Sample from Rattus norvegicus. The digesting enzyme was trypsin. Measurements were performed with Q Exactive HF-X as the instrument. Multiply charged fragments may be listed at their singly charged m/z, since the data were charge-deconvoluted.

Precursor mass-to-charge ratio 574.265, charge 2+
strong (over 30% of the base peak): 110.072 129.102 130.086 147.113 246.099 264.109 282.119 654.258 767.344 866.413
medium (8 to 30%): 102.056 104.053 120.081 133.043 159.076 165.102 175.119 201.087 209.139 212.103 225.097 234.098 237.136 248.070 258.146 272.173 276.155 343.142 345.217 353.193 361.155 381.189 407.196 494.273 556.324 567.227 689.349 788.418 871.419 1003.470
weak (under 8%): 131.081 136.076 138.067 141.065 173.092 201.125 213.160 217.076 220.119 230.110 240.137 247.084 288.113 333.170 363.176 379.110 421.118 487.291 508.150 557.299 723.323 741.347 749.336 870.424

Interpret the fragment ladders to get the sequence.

Taking the precursor at m/z 574.265 with its charge of 2+, we get a neutral mass of 1146.515 Da.

Series: y; read from: C-terminus; start: water plus a proton (19.018):
y1 147.113: +128.095 = K
y2 276.155: +129.042 = E
y3 407.196: +131.041 = M
y4 567.227: +160.031 = C(+57.02)
y5 654.258: +87.031 = S
y6 767.344: +113.086 = L/I
y7 866.413: +99.069 = V
y8 1003.470: +137.057 = H
From the last y ion to the whole peptide (MH+): 144.05 = a gap that could be G + S

Beginning at a proton (1.007), read the b ions from the N-terminus:
b(n) 282.119: +281.112 = residues left unassigned
b(n) 381.189: +99.070 = V
b(n) 494.273: +113.084 = L/I

That gives [gap 144.05]HVLSC[Carbamidomethyl]MEK; these steps do not settle the rest. L stands for leucine or isoleucine, which have the same mass.

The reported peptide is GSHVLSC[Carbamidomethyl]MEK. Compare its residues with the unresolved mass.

144.05 = GS (calculated 144.053)
Peptide mass: 1146.516 Da (calculated).

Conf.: 99%
What each peak is: y1 at 147.113, y2 at 276.155, y3 at 407.196, y4 at 567.227, y5 at 654.258, y6 at 767.344, y7 at 866.413, y8 at 1003.470, b3 at 282.119, b4 at 381.189, b5 at 494.273, y1-H2O at 129.102, y1-NH3 at 130.086, y2-H2O at 258.146, y6-H2O at 749.336, b3-H2O at 264.109, b4-H2O at 363.176, b7-H2O at 723.323, a4 at 353.193, internal LS at 201.125, internal HV-CO at 209.139, internal VL at 213.160, internal SH at 225.097, internal HV at 237.136, internal SC[Carbamidomethyl] at 248.070, internal LSC[Carbamidomethyl]-H2O at 343.142, internal LSC[Carbamidomethyl] at 361.155, internal SC[Carbamidomethyl]M at 379.110, internal C[Carbamidomethyl]ME at 421.118, internal SC[Carbamidomethyl]ME at 508.150, E immonium at 102.056, M immonium at 104.053, H immonium at 110.072, C(cam) immonium at 133.043